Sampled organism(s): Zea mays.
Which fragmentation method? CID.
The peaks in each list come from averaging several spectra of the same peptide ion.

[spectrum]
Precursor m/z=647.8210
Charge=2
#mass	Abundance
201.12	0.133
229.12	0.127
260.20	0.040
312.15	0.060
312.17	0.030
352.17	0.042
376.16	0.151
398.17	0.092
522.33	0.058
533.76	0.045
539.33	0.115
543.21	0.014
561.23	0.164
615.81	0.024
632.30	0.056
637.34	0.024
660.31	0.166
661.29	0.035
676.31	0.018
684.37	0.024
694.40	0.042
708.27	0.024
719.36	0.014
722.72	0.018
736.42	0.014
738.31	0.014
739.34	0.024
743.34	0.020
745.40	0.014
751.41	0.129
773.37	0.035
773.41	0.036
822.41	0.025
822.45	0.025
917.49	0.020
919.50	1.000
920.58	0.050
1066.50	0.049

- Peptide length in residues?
  Length: 12 residues.

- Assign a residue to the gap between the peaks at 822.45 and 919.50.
  Observed 97.05, residue mass 97.05, matched to proline (P).

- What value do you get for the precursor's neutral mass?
  First m/z − 1.00728, then × 2: 1293.627 Da.

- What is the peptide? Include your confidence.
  {"DLM(+15.99)PAGGDYVLK": "high, 99%"}

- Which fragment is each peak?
  - 260.20: y2
- 522.33: y4
- 637.34: y5
- 694.40: y6
- 751.41: y7
- 822.45: y8
- 919.50: y9
- 1066.50: y10
- 533.76: y10 2+
- 229.12: b2
- 376.16: b3
- 312.15: b3-CH4SO
- 201.12: a2
- 398.17: internal PAGGD
- 561.23: internal PAGGDY

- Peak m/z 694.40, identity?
  The peak at m/z 694.40 is the ion y6, which here means the last 6 residues (GDYVLK), charge 1+.

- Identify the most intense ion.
  At m/z 919.50: y9, corresponding to the last 9 residues (PAGGDYVLK), charge 1+.